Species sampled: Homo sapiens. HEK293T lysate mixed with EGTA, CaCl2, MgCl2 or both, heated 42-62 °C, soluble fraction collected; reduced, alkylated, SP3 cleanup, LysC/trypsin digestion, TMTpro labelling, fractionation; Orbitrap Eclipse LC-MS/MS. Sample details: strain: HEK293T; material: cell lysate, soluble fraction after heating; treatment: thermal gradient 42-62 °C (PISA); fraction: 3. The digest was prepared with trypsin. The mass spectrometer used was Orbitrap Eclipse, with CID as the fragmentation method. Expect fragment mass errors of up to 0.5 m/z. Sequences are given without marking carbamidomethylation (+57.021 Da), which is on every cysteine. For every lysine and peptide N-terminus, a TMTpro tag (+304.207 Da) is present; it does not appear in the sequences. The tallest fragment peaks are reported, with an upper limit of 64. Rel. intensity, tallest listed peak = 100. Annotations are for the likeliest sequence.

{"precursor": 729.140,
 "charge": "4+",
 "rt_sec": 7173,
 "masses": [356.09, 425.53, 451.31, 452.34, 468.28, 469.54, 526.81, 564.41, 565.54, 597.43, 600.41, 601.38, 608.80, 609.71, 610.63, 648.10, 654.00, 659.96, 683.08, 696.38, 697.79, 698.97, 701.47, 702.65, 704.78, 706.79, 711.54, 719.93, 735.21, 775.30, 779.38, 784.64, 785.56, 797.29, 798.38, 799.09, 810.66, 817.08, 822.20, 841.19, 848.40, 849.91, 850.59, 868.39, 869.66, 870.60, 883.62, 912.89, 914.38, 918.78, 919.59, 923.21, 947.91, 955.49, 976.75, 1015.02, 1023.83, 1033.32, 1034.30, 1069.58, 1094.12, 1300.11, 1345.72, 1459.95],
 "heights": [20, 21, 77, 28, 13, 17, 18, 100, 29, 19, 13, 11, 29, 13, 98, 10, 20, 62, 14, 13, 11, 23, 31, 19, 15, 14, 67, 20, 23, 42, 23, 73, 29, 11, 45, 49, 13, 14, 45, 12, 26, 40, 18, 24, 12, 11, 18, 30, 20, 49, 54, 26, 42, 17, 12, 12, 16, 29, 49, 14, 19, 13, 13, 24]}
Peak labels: 451.31 y1 | 452.34 y1 13C | 468.28 b1 | 564.41 y2 | 565.54 y2 13C | 597.43 b2 | 610.63 y8++ | 654.00 y14+++ | 659.96 y9++ | 683.08 y15+++ | 711.54 y3 | 779.38 b4-H2O | 797.29 b4 | 798.38 b11++ | 848.40 y4 or b12++ | 849.91 y12++ | 868.39 b5 | 883.62 b13++ | 923.21 y13++ | 947.91 b14++ | 955.49 b6 | 1023.83 y15++ | 1069.58 b7 | 1345.72 b9
Proposed sequence: YELSASNFELHVAQGDHFIK
Reliability: high
Alternative assignments: none
Modified residues: only the fixed ones
Molecular formula: C121[13C]14H203N29[15N]4O38
Calculated monoisotopic mass: 2912.5318 Da
Intensity explained: 47%
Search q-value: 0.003
From protein: Thioredoxin domain-containing protein 5 (TXNDC5, Q8NBS9)
Measured neutral mass: 2912.531 Da
Termini: one end was not made by the enzyme